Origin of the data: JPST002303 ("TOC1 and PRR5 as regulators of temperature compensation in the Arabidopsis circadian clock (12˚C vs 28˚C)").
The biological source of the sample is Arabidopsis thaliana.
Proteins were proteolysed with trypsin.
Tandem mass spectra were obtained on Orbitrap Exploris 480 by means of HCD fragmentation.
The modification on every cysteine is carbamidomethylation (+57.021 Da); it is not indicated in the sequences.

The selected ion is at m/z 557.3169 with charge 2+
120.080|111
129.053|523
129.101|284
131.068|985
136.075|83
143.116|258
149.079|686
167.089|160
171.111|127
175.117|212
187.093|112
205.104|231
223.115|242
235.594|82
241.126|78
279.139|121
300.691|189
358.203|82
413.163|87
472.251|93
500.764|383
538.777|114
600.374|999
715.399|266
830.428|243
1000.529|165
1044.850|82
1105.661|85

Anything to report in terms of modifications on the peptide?
No reportable modification.

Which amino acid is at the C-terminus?
R, that is, arginine.

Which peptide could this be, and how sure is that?
* LGLDDPSKLR - 99%

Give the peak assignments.
a2	143.116
b2	171.111
y1	175.117
y5^2+	300.691
y6^2+	358.203
y9^2+	500.764
y5	600.374
y6	715.399
y7	830.428
y9	1000.529

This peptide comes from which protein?
Ubiquitin C-terminal hydrolase 12 (UBP12, Q9FPT1), residues 838 to 847; the same sequence is also encoded elsewhere (other genes: 6).

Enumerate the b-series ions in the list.
b2.